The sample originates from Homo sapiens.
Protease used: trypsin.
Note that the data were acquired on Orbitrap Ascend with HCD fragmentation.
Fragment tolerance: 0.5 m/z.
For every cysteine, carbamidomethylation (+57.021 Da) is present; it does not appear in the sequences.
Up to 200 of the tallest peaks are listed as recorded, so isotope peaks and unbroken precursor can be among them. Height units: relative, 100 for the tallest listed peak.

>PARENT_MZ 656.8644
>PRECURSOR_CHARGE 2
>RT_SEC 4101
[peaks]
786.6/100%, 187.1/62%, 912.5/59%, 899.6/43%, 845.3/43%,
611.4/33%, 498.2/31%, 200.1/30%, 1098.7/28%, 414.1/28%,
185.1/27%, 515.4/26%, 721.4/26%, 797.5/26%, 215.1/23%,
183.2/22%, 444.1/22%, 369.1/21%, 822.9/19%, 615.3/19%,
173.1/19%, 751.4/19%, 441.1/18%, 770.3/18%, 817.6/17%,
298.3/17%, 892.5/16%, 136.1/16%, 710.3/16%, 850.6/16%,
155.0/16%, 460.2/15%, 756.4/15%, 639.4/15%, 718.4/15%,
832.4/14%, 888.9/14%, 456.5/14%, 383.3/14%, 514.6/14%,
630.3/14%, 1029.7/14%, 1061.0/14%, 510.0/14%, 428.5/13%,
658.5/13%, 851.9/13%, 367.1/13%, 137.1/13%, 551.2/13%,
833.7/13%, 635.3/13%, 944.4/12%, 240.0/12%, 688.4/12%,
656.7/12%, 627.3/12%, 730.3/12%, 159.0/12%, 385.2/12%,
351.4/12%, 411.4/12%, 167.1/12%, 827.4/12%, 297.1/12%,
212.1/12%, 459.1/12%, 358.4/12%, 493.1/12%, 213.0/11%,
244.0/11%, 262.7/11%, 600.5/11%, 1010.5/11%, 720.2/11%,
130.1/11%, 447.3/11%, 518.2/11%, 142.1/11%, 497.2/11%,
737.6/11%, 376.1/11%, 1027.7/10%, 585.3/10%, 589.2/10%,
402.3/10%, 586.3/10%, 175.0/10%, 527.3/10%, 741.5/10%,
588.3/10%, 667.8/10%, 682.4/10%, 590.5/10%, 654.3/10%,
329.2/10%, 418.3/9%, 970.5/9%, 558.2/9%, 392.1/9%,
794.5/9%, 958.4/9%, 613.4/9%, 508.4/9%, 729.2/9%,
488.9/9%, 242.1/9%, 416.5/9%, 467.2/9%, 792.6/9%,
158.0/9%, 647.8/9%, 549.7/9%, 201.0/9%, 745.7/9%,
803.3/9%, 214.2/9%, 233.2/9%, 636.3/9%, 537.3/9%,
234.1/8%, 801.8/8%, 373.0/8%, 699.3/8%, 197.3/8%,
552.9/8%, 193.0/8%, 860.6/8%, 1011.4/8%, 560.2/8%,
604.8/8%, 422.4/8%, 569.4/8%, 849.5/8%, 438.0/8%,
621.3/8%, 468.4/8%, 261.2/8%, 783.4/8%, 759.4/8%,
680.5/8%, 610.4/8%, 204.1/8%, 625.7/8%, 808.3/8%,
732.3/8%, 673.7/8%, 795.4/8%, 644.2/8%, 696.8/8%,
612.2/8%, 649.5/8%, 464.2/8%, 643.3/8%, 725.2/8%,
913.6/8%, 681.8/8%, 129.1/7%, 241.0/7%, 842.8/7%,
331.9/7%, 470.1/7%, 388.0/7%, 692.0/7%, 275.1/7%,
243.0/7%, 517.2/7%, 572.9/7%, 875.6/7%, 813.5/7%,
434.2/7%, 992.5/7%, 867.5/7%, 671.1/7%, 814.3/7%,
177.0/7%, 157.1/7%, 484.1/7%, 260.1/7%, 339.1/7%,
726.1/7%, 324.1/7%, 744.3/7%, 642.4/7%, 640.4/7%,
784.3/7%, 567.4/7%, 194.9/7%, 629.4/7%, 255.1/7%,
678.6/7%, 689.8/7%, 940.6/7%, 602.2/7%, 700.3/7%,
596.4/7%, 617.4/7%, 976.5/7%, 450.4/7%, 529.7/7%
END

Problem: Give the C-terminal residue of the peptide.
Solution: R, arginine.

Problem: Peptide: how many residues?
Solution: It has 11 residues.

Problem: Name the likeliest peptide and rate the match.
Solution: DVAQIFNNILR[Label:13C(6)15N(4)]
Certainty: almost certain, 99%

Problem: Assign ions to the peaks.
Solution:
m/z 185.1: y1
m/z 187.1: a2
m/z 215.1: b2
m/z 298.3: y2
m/z 411.4: y3
m/z 414.1: b4
m/z 527.3: b5
m/z 639.4: y5
m/z 640.4: y5 M+1
m/z 786.6: y6
m/z 899.6: y7
m/z 1027.7: y8
m/z 1098.7: y9

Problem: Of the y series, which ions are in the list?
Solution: y1, y2, y3, y5, y6, y7, y8 and y9.

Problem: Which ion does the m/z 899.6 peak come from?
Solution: m/z 899.6: y7, the last 7 residues (IFNNILR), charge 1+.

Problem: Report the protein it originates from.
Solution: Calcium-binding protein 39 (CAB39, Q9Y376), residues 97 to 107.

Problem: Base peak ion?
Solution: That peak, m/z 786.6, is y6: the last 6 residues (FNNILR), charge 1+.